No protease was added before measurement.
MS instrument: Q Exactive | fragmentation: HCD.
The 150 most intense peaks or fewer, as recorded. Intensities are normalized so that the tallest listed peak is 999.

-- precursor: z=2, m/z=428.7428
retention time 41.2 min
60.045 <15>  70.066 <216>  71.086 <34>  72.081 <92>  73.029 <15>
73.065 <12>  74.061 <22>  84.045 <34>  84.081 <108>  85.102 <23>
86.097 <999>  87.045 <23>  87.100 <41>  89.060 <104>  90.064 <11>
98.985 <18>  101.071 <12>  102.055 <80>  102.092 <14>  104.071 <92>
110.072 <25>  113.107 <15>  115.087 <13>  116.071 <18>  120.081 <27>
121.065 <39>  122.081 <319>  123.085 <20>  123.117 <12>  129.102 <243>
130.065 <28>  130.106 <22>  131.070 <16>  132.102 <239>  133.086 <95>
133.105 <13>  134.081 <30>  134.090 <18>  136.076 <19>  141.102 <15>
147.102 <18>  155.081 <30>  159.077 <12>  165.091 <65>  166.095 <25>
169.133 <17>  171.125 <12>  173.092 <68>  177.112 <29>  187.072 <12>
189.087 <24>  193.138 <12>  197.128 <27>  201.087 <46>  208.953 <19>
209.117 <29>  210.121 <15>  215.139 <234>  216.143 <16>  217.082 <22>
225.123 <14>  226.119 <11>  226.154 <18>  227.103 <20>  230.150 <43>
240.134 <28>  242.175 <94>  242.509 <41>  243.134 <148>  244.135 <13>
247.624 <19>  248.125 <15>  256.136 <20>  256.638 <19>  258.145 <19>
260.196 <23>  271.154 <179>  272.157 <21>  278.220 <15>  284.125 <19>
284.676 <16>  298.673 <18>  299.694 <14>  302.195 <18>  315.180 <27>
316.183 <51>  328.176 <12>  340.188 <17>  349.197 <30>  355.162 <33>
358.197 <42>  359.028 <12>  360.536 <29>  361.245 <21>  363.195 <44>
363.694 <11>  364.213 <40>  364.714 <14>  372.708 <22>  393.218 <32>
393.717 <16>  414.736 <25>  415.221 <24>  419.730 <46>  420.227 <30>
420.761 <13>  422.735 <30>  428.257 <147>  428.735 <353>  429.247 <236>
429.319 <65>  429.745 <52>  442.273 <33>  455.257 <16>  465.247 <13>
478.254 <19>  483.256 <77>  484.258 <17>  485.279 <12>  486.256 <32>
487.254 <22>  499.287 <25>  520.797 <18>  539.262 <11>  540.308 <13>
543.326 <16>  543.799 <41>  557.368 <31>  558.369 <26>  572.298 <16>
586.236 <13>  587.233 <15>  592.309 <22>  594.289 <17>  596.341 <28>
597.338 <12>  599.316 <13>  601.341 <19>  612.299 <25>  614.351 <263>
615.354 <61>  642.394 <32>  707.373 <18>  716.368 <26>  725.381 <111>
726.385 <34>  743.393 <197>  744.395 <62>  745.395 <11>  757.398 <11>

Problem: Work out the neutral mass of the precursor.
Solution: Neutral mass = 2 × (m/z − 1.00728) = 855.471 Da.

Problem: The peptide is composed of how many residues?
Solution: It has 8 residues.

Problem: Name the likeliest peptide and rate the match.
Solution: LEKAGPEL (0.99)

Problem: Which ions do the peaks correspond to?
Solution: [(70.066, "imm(P)"), (84.045, "imm(E-H2O)"), (84.081, "imm(K-NH3)"), (86.097, "imm(L/I)"), (87.100, "imm(L/I) M+1"), (102.055, "imm(E)"), (132.102, "y1"), (133.105, "y1 M+1"), (155.081, "int(GP)"), (215.139, "a2"), (216.143, "a2 M+1"), (225.123, "b2-H2O"), (226.119, "int(AGP)"), (227.103, "int(PE)"), (230.150, "int(EK-CO)"), (240.134, "int(EK-H2O)"), (243.134, "b2"), (244.135, "b2 M+1"), (258.145, "int(EK)"), (284.125, "int(GPE)"), (298.673, "b6++"), (340.188, "y3-H2O"), (355.162, "int(AGPE)"), (358.197, "y3"), (363.195, "b7++"), (363.694, "b7++ M+1"), (415.221, "y4"), (486.256, "y5"), (499.287, "b5"), (596.341, "b6"), (614.351, "y6"), (615.354, "y6 M+1"), (707.373, "b7-H2O"), (725.381, "b7"), (726.385, "b7 M+1"), (743.393, "y7"), (744.395, "y7 M+1"), (745.395, "y7 M+2")]

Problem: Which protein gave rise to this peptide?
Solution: Protein mono-ADP-ribosyltransferase PARP14 (PARP14, Q460N5), residues 1051 to 1058.

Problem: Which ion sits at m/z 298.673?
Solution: The m/z 298.673 peak is b6++, meaning the first 6 residues (LEKAGP), charge 2+.